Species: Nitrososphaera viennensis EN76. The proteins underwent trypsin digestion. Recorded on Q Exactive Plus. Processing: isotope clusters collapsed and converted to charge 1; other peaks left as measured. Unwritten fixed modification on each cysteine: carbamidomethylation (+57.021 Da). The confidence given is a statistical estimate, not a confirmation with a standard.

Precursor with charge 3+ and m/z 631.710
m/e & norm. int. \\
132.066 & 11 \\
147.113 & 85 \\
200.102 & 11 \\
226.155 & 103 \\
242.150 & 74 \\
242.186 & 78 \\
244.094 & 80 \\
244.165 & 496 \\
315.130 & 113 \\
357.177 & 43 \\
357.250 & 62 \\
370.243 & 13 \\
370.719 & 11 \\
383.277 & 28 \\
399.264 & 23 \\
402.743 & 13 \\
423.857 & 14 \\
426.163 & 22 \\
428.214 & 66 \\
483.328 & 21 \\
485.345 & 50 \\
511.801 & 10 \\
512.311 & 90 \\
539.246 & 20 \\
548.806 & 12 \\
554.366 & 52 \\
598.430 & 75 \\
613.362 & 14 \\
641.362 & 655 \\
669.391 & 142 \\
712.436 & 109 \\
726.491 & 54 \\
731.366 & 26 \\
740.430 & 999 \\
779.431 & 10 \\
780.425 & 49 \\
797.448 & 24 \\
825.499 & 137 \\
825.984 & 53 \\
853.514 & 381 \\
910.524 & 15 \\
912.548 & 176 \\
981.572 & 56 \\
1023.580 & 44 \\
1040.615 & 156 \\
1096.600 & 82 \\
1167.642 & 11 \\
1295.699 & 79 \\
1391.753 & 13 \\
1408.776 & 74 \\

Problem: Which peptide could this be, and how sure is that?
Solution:
- RLIEEVIQDAQLKIPK 0.99

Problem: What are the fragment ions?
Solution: y1+ = 147.11, internal AQ = 200.10, y2-H2O+ = 226.16, internal IQ = 242.15, internal LK = 242.19, internal QD = 244.09, y2+ = 244.17, internal QDA = 315.13, internal IQD = 357.18, y3+ = 357.25, internal QLK = 370.24, b6++ = 370.72, b3+ = 383.28, y7++ = 399.26, internal IQDA = 428.21, internal QLKI = 483.33, y4+ = 485.35, y9-H2O++ = 511.80, b9++ = 548.81, y5+ = 598.43, b5+ = 641.36, a6+ = 712.44, y6+ = 726.49, b6+ = 740.43, b7+ = 853.51, y8+ = 912.55, b8+ = 981.57, y9-NH3+ = 1023.58, y9+ = 1040.62, b9+ = 1096.60, b10+ = 1167.64, b11+ = 1295.70, b12-NH3+ = 1391.75, b12+ = 1408.78

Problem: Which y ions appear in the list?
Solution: y1, y2, y3, y4, y5, y6, y7, y8 and y9.